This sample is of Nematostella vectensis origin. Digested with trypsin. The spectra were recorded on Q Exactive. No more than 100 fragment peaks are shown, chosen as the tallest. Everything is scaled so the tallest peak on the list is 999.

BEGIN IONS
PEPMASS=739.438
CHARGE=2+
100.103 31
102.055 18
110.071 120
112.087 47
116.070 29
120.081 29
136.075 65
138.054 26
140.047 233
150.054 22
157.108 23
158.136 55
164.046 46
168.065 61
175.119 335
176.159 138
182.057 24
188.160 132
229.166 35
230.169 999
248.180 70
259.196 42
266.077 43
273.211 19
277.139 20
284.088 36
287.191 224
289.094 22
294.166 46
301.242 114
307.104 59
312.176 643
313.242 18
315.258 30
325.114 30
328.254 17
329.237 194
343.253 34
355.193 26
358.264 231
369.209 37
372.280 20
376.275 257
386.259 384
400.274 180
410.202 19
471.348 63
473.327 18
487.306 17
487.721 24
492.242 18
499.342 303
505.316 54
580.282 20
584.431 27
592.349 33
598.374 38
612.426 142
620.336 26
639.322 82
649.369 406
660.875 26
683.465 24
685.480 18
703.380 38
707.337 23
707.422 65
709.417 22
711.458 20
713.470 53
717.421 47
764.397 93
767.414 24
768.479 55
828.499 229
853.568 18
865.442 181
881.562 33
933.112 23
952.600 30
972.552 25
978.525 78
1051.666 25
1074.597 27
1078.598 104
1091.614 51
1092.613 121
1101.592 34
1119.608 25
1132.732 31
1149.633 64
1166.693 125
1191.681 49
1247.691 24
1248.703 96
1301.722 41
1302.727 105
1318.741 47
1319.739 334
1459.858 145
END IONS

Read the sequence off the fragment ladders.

The precursor at m/z 739.438 with charge 2+ has a neutral mass of 1476.861 Da.

y ions, from the C-terminus, starting at water plus a proton (19.018):
y1 175.119: +156.101 = R
y2 312.176: +137.057 = H
y? 767.414: +455.238 = a stretch that the mass alone does not identify
y? 1078.598: +311.184 = a stretch that the mass alone does not identify
y? 1149.633: +71.035 = A
Subtract the last y ion from the whole peptide (MH+): 328.24 = V with the terminal +229.16

The b series goes from the N-terminus, and its starting value is a proton (1.007):
b1 329.237: +328.230 = V with the terminal +229.16
b2 400.274: +71.037 = A
b4 598.374: +198.100 = a gap consistent with P + T
b5 711.458: +113.084 = L/I
b6 768.479: +57.021 = G
b7 881.562: +113.083 = L/I
b8 952.600: +71.038 = A
b9 1051.666: +99.066 = V
b10 1166.693: +115.027 = D
Gap between the last b ion and the whole peptide (MH+, less water): 293.17 = a gap consistent with H + R

Combined: (+229.16)-VA[gap 198.100]LGLAVDHR. These steps give only the mass of each gap. Each L may be isoleucine.

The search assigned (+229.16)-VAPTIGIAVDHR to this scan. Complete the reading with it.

198.100: PT, 198.100 by calculation
Peptide mass: 1476.862 Da (calculated).

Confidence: firm, 99%
Assignments:
- tag ion, 230.169
- y2, 312.176
- y1, 175.119
- b1, 329.237
- b2, 400.274
- b10, 1166.693
- immonium H, 110.071
- a1, 301.242
- y10, 1078.598
- y11, 1149.633
- b6, 768.479
- immonium R-NH3, 112.087
- y2-H2O, 294.166
- b4, 598.374
- b7, 881.562
- b8, 952.600
- b9, 1051.666
- y7, 767.414
- a5, 683.465
- y1-H2O, 157.108
- b5, 711.458
- a2, 372.280
- y5-NH3, 580.282
- a7, 853.568
Likely also present: (+229.16)-GVLLTDGSEK(+229.16) [z=2] - y1 376.275, b2 386.259, b3 499.342, y2 505.316, y3 592.349, b4 612.426, y4 649.369, b5 713.470, y5 764.397, b6 828.499, y6 865.442, b8 972.552, y7 978.525, y8 1091.614, b9 1101.592